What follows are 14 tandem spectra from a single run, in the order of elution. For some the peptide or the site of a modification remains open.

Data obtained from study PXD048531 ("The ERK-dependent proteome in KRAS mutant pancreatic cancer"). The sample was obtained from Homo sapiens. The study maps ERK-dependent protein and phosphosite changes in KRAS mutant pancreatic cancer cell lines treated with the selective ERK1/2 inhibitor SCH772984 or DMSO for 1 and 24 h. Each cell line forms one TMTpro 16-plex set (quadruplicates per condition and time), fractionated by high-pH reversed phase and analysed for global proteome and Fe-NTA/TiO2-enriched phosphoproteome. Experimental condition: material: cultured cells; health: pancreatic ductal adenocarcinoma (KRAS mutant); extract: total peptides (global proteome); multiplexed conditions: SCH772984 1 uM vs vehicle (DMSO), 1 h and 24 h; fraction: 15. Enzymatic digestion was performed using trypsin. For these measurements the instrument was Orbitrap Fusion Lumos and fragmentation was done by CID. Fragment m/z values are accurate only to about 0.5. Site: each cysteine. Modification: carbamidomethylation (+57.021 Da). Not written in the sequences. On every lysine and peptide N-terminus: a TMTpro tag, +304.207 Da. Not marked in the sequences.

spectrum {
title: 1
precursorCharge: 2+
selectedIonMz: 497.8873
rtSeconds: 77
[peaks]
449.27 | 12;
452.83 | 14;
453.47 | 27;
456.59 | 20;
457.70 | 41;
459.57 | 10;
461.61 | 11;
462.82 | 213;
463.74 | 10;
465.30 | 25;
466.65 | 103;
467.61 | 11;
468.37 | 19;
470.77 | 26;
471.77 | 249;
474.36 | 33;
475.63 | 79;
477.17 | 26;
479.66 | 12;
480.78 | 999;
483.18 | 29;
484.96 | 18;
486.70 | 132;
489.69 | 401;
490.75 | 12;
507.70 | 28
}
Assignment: unassigned

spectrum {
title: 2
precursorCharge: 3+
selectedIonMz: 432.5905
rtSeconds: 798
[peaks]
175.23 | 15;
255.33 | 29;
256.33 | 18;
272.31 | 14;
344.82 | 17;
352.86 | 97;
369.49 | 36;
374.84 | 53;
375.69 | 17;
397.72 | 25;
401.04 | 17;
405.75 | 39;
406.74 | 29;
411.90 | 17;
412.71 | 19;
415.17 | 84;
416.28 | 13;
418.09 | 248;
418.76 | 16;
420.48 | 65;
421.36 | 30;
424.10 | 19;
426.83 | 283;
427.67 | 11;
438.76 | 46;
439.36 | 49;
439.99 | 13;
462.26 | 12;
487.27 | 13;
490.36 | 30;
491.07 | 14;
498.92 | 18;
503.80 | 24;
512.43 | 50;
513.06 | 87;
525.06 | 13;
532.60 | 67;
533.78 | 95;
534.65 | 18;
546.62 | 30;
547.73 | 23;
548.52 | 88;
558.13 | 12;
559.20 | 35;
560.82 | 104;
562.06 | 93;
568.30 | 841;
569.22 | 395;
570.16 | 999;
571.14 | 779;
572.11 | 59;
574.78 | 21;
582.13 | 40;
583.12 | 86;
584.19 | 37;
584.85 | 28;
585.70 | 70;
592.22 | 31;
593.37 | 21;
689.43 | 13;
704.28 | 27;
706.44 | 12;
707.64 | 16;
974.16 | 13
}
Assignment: unidentified

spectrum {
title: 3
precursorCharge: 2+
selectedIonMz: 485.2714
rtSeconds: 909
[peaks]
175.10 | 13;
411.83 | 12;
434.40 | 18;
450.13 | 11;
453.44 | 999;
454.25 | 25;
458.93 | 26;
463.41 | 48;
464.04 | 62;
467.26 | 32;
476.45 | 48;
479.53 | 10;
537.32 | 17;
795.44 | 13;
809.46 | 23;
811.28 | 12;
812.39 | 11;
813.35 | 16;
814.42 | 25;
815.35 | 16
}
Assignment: not identified

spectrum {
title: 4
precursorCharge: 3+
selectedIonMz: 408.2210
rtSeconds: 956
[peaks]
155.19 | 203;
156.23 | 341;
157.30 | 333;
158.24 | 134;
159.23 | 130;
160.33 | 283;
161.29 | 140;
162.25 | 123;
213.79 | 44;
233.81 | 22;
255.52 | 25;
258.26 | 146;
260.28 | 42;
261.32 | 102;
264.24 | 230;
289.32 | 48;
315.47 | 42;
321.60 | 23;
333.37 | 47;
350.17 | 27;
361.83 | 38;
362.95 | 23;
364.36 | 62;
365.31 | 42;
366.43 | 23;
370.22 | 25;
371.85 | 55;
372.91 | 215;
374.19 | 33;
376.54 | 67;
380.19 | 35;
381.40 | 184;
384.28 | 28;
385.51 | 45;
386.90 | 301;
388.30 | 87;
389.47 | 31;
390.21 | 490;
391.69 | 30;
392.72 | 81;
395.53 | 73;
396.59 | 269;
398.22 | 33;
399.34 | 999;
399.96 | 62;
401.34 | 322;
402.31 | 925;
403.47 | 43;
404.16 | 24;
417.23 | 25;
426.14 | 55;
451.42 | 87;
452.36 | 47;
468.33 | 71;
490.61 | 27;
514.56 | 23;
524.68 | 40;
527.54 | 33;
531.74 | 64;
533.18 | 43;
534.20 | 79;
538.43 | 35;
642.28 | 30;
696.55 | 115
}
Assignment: YIDTHNR
ID confidence: moderate
Could also be: none
Labelled peaks: 264.24 y4²⁺ | 390.21 b4-H2O²⁺ | 399.34 b4²⁺ | 402.31 p-H2O³⁺ | 426.14 y3 | 468.33 b1 | 642.28 y5 | 696.55 b3

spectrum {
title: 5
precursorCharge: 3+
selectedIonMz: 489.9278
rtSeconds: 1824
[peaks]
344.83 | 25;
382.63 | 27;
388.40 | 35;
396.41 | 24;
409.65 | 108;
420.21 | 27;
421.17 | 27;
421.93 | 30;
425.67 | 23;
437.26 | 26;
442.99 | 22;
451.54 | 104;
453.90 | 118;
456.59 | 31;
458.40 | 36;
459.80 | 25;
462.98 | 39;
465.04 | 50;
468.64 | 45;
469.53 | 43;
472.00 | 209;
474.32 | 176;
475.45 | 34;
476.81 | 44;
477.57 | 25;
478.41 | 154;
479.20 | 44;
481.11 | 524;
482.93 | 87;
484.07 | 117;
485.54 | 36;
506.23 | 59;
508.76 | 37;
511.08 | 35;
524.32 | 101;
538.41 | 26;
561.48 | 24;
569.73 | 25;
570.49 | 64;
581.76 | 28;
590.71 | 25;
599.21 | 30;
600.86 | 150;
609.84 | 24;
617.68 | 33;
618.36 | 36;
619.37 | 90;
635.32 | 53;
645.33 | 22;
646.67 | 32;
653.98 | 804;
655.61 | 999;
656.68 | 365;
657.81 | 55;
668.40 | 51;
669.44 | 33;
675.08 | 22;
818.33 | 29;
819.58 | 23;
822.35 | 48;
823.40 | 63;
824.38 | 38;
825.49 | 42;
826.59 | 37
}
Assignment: no peptide assigned

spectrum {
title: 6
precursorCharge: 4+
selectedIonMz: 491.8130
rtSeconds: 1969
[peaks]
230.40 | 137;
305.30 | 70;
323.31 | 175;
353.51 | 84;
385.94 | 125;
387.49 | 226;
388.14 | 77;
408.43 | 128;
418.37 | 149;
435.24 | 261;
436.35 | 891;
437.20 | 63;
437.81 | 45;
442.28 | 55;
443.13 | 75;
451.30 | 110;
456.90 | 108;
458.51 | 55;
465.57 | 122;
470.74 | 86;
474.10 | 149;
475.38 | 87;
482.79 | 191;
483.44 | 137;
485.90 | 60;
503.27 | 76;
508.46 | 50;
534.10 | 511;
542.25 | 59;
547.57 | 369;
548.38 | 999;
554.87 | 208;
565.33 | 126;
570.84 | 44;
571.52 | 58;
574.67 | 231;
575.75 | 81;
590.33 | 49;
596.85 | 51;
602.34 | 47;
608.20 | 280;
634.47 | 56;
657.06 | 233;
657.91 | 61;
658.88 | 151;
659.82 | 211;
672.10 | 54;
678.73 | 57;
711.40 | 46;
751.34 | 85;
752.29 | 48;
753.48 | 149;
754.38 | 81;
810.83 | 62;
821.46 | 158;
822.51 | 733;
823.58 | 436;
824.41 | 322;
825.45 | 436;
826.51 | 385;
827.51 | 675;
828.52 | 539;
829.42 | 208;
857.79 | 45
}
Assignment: unassigned

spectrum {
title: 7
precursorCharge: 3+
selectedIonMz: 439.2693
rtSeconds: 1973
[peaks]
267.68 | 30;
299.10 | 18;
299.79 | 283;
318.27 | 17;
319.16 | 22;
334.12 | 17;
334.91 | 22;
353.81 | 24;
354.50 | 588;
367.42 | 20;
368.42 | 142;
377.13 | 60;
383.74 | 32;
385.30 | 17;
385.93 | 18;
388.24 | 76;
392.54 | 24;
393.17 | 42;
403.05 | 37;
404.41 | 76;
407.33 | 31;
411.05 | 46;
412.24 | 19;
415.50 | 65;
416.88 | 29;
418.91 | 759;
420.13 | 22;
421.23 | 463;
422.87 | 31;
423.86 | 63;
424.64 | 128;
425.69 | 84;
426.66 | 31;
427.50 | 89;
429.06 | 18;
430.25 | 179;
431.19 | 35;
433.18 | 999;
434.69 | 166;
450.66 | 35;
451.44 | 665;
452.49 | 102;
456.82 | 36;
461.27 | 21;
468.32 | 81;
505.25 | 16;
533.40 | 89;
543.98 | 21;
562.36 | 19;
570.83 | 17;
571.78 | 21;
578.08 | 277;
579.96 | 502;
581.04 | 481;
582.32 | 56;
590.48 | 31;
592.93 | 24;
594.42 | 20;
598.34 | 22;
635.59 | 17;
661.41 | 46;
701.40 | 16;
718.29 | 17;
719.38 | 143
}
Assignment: no confident match

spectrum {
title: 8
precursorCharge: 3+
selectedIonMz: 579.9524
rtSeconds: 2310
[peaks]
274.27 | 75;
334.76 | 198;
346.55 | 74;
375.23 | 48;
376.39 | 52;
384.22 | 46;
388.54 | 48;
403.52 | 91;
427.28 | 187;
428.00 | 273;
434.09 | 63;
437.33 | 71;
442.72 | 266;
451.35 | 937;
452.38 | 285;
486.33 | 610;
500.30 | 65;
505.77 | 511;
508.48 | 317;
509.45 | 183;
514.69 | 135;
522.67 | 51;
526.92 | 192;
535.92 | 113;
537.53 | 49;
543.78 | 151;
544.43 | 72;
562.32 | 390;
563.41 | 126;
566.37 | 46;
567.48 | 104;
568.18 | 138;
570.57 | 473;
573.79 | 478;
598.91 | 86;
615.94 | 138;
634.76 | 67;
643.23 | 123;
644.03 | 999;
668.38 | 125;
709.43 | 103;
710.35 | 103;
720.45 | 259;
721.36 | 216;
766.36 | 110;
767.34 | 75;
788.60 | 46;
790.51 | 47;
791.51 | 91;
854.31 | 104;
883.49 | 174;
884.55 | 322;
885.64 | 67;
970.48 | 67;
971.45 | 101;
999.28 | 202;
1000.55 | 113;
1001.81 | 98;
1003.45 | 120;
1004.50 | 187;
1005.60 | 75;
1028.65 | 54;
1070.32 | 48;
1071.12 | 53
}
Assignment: none found

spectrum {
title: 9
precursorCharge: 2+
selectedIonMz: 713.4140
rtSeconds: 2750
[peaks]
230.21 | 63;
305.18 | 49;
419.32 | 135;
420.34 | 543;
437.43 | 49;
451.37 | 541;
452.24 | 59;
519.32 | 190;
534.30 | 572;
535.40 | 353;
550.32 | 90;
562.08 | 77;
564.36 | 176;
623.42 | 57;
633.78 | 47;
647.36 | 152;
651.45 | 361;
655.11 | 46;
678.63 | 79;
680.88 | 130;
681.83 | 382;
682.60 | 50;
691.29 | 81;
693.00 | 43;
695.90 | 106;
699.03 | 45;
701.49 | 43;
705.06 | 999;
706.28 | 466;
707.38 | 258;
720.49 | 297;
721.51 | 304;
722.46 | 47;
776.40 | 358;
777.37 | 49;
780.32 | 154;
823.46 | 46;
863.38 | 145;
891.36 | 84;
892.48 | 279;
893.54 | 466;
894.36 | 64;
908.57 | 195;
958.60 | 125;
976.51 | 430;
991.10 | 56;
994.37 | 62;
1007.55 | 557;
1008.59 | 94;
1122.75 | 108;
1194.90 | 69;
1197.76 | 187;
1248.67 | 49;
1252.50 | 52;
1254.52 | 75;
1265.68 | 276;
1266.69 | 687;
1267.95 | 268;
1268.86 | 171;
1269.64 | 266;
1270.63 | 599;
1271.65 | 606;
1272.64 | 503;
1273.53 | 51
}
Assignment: unidentified

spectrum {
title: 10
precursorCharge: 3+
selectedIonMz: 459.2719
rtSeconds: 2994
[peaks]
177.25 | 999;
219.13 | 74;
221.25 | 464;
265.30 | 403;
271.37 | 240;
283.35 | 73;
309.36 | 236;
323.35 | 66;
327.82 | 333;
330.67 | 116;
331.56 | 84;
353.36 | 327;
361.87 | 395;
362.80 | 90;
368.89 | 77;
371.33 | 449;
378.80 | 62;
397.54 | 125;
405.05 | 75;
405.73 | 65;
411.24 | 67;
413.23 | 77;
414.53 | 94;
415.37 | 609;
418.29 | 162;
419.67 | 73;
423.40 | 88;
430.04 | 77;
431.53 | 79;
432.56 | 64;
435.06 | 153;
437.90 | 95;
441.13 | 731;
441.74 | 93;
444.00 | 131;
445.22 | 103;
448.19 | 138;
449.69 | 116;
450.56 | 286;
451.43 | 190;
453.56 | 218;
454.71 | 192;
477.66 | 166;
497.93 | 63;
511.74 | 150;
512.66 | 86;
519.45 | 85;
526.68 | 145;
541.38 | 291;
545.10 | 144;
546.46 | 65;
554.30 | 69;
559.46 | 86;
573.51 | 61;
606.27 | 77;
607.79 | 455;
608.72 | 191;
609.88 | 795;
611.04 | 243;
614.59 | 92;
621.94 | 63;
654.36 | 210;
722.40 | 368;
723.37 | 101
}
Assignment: no reliable match

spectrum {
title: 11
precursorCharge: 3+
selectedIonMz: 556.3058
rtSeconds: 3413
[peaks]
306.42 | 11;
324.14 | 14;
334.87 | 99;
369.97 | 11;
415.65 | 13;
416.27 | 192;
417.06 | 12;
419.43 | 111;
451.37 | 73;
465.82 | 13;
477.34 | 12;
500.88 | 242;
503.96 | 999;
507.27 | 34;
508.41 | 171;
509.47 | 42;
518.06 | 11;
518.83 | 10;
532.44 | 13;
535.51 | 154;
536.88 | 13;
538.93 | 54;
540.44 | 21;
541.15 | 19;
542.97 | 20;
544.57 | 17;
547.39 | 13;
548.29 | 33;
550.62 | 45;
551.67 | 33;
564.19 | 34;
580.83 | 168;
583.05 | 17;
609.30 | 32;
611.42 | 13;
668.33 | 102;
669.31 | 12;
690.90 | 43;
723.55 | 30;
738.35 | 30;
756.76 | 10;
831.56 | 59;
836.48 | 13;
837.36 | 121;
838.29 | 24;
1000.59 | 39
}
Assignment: no peptide assigned

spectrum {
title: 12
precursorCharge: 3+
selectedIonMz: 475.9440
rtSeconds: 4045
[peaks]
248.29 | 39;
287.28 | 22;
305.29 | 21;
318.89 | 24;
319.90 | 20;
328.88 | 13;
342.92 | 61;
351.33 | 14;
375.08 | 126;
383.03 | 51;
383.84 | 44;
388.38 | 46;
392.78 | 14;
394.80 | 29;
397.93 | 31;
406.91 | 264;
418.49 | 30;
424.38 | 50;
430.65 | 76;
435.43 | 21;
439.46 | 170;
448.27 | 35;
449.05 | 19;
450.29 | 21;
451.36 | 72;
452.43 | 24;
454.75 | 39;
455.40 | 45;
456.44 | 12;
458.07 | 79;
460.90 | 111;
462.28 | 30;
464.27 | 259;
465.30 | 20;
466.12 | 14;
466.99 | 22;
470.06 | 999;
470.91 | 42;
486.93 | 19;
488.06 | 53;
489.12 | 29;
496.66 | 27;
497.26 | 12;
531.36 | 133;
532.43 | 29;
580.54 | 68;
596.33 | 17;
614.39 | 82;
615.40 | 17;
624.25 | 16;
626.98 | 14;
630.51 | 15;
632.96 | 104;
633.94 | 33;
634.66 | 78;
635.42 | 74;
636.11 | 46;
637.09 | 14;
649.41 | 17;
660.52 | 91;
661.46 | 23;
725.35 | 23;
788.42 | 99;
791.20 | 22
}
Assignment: no reliable match

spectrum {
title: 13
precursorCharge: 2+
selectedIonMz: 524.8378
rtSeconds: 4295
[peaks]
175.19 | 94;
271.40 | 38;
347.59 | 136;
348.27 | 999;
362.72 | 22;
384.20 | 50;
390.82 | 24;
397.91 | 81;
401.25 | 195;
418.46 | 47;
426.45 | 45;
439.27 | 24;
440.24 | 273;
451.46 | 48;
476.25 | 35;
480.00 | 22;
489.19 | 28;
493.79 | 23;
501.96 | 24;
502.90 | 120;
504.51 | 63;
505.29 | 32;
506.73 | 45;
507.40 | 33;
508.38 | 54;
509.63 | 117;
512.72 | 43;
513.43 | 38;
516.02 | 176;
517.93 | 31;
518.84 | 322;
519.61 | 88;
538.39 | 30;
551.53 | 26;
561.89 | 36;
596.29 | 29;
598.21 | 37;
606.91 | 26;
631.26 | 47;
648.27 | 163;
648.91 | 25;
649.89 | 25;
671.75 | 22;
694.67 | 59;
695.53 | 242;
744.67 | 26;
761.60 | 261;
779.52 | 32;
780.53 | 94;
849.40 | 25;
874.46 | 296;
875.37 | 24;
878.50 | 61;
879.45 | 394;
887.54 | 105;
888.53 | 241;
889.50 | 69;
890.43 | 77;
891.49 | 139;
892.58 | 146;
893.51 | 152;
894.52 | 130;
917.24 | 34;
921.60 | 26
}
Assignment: no reliable match

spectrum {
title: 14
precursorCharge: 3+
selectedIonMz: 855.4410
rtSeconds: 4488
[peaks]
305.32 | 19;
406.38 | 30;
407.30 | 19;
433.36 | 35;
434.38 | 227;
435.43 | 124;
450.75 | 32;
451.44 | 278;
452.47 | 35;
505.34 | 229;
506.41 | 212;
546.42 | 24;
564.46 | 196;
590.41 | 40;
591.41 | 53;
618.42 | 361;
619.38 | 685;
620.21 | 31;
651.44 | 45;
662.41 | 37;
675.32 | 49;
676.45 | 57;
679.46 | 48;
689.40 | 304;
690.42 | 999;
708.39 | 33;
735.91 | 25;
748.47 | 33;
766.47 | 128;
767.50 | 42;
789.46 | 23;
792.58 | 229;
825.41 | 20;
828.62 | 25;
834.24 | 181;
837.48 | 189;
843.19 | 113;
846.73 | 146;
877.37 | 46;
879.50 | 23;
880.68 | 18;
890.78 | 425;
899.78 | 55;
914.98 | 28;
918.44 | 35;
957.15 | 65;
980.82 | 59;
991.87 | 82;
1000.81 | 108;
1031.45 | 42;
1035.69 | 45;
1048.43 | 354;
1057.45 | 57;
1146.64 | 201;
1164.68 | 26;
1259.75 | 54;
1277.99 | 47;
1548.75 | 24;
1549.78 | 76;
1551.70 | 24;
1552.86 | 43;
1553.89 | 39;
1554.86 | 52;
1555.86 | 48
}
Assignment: unknown